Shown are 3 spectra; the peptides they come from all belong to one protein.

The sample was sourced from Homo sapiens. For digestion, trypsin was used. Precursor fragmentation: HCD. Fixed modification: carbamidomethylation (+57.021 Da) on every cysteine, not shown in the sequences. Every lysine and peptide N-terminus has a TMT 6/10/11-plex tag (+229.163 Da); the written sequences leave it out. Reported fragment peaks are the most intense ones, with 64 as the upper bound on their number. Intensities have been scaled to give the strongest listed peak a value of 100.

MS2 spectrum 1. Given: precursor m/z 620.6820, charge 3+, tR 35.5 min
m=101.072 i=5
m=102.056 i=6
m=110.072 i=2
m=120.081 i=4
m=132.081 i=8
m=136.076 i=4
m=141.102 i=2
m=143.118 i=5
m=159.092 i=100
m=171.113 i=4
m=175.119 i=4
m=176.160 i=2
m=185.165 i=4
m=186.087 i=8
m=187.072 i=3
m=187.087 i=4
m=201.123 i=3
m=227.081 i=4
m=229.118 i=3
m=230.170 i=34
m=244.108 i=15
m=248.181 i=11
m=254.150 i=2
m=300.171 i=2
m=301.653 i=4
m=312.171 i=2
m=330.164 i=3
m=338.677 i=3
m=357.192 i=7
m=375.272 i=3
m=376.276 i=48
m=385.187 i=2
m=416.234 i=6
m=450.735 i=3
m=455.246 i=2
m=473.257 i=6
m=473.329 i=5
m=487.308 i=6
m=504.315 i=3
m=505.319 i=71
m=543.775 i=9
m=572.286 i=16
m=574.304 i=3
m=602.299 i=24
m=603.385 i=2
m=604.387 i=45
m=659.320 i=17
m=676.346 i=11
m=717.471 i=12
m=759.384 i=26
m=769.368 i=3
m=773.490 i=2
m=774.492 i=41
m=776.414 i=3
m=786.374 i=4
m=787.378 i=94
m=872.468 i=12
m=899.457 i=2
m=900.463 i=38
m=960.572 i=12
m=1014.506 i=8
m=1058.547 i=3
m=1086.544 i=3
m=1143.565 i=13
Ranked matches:
* GEGEGQIWGLVEK - 0.99
Annotation: 376.276 -> y1 +K, 505.319 -> y2 +E, 604.387 -> y3 +V, 717.471 -> y4 +L, 774.492 -> y5 +G, 960.572 -> y6 +W, 416.234 -> b2 +GE, 473.257 -> b3 +G, 602.299 -> b4 +E, 659.320 -> b5 +G, 787.378 -> b6 +Q, 900.463 -> b7 +I, 1086.544 -> b8 +W, 1143.565 -> b9 +G, 487.308 -> y2-H2O, 455.246 -> b3-H2O, 769.368 -> b6-H2O, 574.304 -> a4, 759.384 -> a6, 872.468 -> a7, 1058.547 -> a8, 143.118 -> internal GL-CO, 171.113 -> internal GL, 186.087 -> internal GQ, 187.072 -> internal EG, 201.123 -> internal VE-CO, 229.118 -> internal VE, 244.108 -> internal WG, 300.171 -> internal IW, 357.192 -> internal IWG, 101.072 -> imm(Q), 102.056 -> imm(E), 159.092 -> imm(W), 230.170 -> cleaved tag

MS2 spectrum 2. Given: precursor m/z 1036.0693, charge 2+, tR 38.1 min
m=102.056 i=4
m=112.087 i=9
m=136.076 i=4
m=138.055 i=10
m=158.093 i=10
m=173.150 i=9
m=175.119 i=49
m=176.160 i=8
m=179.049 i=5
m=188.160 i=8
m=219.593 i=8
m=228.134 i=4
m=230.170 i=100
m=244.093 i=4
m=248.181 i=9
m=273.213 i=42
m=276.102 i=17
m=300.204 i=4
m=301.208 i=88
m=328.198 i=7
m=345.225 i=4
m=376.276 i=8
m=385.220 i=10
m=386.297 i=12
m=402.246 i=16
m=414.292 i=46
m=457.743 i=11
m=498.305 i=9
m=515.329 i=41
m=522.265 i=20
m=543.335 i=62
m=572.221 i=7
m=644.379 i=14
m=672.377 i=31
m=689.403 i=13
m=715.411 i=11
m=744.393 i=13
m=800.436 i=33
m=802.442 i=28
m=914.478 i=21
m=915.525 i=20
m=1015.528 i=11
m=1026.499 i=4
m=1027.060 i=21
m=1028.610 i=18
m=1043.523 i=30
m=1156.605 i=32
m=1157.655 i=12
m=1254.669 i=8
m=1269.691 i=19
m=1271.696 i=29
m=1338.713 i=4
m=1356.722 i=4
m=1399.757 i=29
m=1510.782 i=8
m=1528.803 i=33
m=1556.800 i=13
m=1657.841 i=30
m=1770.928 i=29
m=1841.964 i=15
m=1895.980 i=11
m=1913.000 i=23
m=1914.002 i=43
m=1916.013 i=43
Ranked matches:
* ALEEQNELLSAELGGLR - 0.99
Annotation: 175.119 -> y1 +R, 345.225 -> y3 +GL, 402.246 -> y4 +G, 515.329 -> y5 +L, 644.379 -> y6 +E, 715.411 -> y7 +A, 802.442 -> y8 +S, 915.525 -> y9 +L, 1028.610 -> y10 +L, 1157.655 -> y11 +E, 1271.696 -> y12 +N, 1399.757 -> y13 +Q, 1528.803 -> y14 +E, 1657.841 -> y15 +E, 1770.928 -> y16 +L, 301.208 -> b1 +A, 414.292 -> b2 +L, 543.335 -> b3 +E, 672.377 -> b4 +E, 800.436 -> b5 +Q, 914.478 -> b6 +N, 1043.523 -> b7 +E, 1156.605 -> b8 +L, 1269.691 -> b9 +L, 1356.722 -> b10 +S, 1556.800 -> b12 +AE, 158.093 -> y1-NH3, 328.198 -> y3-NH3, 385.220 -> y4-NH3, 498.305 -> y5-NH3, 1254.669 -> y12-NH3, 1510.782 -> y14-H2O, 1026.499 -> b7-NH3, 1338.713 -> b10-H2O, 273.213 -> a1, 386.297 -> a2, 1015.528 -> a7, 1027.060 -> p-H2O(2+), 228.134 -> internal LGG, 244.093 -> internal NE, 102.056 -> imm(E), 112.087 -> imm(R-NH3), 230.170 -> cleaved tag

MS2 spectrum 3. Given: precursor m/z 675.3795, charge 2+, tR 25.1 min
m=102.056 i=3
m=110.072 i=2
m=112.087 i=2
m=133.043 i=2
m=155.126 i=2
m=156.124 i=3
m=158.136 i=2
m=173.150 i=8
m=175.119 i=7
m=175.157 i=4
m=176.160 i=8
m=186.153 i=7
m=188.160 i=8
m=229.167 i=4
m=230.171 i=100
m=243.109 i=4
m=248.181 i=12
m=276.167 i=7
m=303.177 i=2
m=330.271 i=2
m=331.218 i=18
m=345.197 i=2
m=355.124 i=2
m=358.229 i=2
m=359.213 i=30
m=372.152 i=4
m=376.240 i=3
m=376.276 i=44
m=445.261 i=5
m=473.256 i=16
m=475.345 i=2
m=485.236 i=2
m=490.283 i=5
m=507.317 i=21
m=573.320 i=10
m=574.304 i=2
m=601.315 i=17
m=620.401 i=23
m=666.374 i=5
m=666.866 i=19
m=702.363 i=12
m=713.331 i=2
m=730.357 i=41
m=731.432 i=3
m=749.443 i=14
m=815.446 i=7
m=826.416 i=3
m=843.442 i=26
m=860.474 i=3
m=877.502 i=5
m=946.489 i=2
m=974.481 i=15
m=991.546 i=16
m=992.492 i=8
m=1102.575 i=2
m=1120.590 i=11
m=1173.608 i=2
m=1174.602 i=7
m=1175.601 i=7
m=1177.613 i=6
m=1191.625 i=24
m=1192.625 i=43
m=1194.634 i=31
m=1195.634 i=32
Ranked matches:
* ENQELMK - 0.99
Annotation: 376.276 -> y1 +K, 507.317 -> y2 +M, 620.401 -> y3 +L, 749.443 -> y4 +E, 877.502 -> y5 +Q, 991.546 -> y6 +N, 359.213 -> b1 +E, 473.256 -> b2 +N, 601.315 -> b3 +Q, 730.357 -> b4 +E, 843.442 -> b5 +L, 974.481 -> b6 +M, 731.432 -> y4-H2O, 860.474 -> y5-NH3, 713.331 -> b4-NH3, 826.416 -> b5-NH3, 331.218 -> a1, 445.261 -> a2, 573.320 -> a3, 702.363 -> a4, 815.446 -> a5, 946.489 -> a6, 666.374 -> p-H2O(2+), 666.866 -> p-NH3(2+), 243.109 -> internal NQ, 372.152 -> internal NQE, 485.236 -> internal NQEL, 102.056 -> imm(E), 230.171 -> cleaved tag

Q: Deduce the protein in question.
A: Nestin (NES, P48681).